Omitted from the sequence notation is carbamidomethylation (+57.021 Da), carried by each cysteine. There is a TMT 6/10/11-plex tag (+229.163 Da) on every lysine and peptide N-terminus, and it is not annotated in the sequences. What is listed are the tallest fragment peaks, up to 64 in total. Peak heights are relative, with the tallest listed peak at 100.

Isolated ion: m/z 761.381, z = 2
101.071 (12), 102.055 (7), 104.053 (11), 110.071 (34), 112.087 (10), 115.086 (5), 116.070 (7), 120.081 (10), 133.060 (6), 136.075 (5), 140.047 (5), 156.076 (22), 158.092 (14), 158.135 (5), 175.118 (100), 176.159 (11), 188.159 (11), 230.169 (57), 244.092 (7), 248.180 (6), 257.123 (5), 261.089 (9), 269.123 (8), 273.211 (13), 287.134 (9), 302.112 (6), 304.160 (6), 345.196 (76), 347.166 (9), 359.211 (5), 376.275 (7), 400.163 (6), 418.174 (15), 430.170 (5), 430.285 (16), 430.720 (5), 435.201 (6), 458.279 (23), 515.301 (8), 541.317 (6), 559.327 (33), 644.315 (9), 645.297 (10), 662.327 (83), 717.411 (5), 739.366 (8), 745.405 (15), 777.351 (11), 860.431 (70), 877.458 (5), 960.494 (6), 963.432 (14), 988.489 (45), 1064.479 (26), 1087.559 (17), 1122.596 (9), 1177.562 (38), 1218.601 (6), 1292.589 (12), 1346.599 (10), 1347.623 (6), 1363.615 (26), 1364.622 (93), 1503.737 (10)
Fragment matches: 175.118: y1, 662.327: y5, 345.196: b1, 860.431: b5, 230.169: cleaved tag, 988.489: b6, 1177.562: y9, 559.327: b3, 1064.479: y8, 458.279: b2, 1087.559: b7, 430.285: a2, 418.174: y3-NH3, 745.405: b4, 158.092: y1-NH3, 963.432: y7, 101.071: Imm-Q, 104.053: Imm-M, 777.351: y6, 645.297: y5-NH3, 112.087: Imm-R-NH3, 287.134: y2-NH3, 644.315: y5-H2O, 261.089: int ME, 102.055: Imm-E, 244.092: int DQ, 435.201: y3, 302.112: int WD, 1218.601: b8, 960.494: a6, 304.160: y2, 541.317: b3-H2O, 430.170: int WDQ, 717.411: a4
Match: DITWDQVMER (prob. 99%)
Calculated monoisotopic mass: 1520.7496 Da
Backbone bonds with an ion: 9 of 9
Protein: Acyl-CoA synthetase short-chain family member 3, mitochondrial (NEMVEDRAFT_v1g158601, A7RH51)
Protein positions: 264-273
Species: Nematostella vectensis
Residues the ladder does not order: none

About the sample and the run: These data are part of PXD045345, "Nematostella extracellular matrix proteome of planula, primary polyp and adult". The sample originates from Nematostella vectensis. Sample conditions: material: decellularized mesoglea (extracellular matrix). Protease for the digest: trypsin. Tandem mass spectra were obtained on Q Exactive.